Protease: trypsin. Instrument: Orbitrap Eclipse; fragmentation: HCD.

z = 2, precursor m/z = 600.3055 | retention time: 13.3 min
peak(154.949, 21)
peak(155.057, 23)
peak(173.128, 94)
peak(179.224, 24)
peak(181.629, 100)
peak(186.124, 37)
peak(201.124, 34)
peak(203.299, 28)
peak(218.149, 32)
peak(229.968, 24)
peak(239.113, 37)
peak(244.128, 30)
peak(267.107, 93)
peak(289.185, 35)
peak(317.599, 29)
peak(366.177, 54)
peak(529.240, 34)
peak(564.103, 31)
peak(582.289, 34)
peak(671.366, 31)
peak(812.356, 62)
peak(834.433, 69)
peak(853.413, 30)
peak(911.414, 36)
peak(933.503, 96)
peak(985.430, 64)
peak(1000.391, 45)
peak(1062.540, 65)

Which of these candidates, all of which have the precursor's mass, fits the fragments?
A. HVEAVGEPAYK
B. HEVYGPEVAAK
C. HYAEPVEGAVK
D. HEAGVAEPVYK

B
Ion matches (b and y): 3 for A, 11 for B, 1 for C and 3 for D.

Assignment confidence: confident, 99%
Fragment annotation:
201.124 → y2-NH3
218.149 → y2
239.113 → a2
267.107 → b2
289.185 → y3
366.177 → b3
529.240 → b4
671.366 → y7
812.356 → b7
834.433 → y8
911.414 → b8
933.503 → y9
1062.540 → y10